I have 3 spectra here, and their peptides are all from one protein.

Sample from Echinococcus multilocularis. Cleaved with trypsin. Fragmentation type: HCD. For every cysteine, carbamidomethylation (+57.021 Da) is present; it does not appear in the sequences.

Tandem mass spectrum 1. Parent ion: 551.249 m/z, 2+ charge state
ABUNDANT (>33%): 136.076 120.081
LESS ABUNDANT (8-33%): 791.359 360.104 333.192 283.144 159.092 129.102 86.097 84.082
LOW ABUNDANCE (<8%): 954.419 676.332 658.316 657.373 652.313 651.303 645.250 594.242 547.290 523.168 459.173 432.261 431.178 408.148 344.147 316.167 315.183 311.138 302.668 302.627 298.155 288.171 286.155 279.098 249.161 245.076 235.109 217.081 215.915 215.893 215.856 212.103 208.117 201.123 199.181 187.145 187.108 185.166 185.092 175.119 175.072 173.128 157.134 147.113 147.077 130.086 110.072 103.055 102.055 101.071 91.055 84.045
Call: FYDEDVWK
Probability: 0.99
Fragment assignments:
- imm E-H2O, 84.045
- imm K-NH3, 84.082
- imm E, 102.055
- imm F, 120.081
- y1-H2O, 129.102
- y1-NH3, 130.086
- imm Y, 136.076
- y1, 147.113
- imm W, 159.092
- int. DE-CO, 217.081
- int. DE, 245.076
- int. YD, 279.098
- a2, 283.144
- int. VW, 286.155
- b2, 311.138
- y2-H2O, 315.183
- y2-NH3, 316.167
- y2, 333.192
- int. EDV, 344.147
- int. DED, 360.104
- y3, 432.261
- int. DEDV, 459.173
- int. YDED, 523.168
- y4, 547.290
- y5-H2O, 658.316
- y5, 676.332
- y6, 791.359
- y7, 954.419

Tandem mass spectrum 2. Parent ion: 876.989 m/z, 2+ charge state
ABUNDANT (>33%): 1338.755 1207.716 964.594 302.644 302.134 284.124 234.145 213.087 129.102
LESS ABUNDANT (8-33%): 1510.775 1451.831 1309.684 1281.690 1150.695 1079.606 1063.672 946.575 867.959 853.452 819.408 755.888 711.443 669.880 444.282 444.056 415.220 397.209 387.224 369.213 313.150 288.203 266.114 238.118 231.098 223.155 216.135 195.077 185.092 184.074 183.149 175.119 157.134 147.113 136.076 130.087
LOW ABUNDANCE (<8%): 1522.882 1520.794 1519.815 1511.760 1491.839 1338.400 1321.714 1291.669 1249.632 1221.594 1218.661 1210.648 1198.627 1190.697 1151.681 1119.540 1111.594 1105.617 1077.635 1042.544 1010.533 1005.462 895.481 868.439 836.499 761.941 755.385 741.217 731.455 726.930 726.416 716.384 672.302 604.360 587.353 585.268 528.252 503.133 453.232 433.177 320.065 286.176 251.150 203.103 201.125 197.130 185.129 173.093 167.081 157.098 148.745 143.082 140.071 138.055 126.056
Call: ETAIMGSVPRPGLPISK
Probability: 0.99
Fragment assignments:
- y1-H2O, 129.102
- y1-NH3, 130.087
- y1, 147.113
- int. AI-CO, 157.134
- int. TA, 173.093
- int. AI, 185.129
- int. VP, 197.130
- int. IS, 201.125
- a2, 203.103
- b2-H2O, 213.087
- y2-H2O, 216.135
- b2, 231.098
- y2, 234.145
- b3-H2O, 284.124
- int. TAI, 286.176
- b3, 302.134
- a4, 387.224
- b4-H2O, 397.209
- b4, 415.220
- y4, 444.282
- b5-H2O, 528.252
- b6-H2O, 585.268
- y12^2, 604.360
- y13^2, 669.880
- b7-H2O, 672.302
- y7, 711.443
- y14^2, 726.416
- y15^2, 761.941
- b9-H2O, 868.439
- y9-H2O, 946.575
- y9, 964.594
- b10, 1042.544
- y10, 1063.672
- y11, 1150.695
- y12-NH3, 1190.697
- y12, 1207.716
- a13, 1281.690
- b13-H2O, 1291.669
- b13, 1309.684
- y13-NH3, 1321.714
- y13, 1338.755
- y14, 1451.831
- a15, 1491.839
- b15, 1519.815
- y15, 1522.882

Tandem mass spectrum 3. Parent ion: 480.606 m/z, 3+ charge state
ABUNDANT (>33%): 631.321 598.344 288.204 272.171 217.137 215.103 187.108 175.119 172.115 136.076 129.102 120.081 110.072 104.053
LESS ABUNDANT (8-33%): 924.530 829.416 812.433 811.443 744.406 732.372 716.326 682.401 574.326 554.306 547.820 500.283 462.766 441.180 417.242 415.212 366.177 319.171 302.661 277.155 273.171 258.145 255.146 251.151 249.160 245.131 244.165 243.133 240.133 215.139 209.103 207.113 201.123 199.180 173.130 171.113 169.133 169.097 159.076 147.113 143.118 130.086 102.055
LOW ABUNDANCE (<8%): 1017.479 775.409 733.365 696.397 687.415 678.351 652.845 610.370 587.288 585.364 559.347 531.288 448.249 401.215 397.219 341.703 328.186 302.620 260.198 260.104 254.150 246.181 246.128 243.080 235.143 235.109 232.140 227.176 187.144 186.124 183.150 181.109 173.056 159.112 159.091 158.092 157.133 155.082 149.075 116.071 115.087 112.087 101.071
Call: MITGLLEKHELR
Probability: 0.99
Fragment assignments:
- imm E, 102.055
- imm M, 104.053
- imm H, 110.072
- imm R-NH3, 112.087
- y1-NH3, 158.092
- y1, 175.119
- a2, 217.137
- b2, 245.131
- y2, 288.204
- y5^2, 341.703
- y6-H2O^2, 397.219
- y3, 417.242
- y7^2, 462.766
- y9^2, 547.820
- y4, 554.306
- y10^2, 598.344
- y5, 682.401
- y6, 811.443
- y7, 924.530

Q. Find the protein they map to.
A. Expressed conserved protein (EmuJ_001051900, A0A068YDZ2).

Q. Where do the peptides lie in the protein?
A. MITGLLEKHELR (35-46), ETAIMGSVPRPGLPISK (73-89), FYDEDVWK (111-118).

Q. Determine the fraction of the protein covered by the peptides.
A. The sequence coverage is 37 of 124 residues, equal to 30%.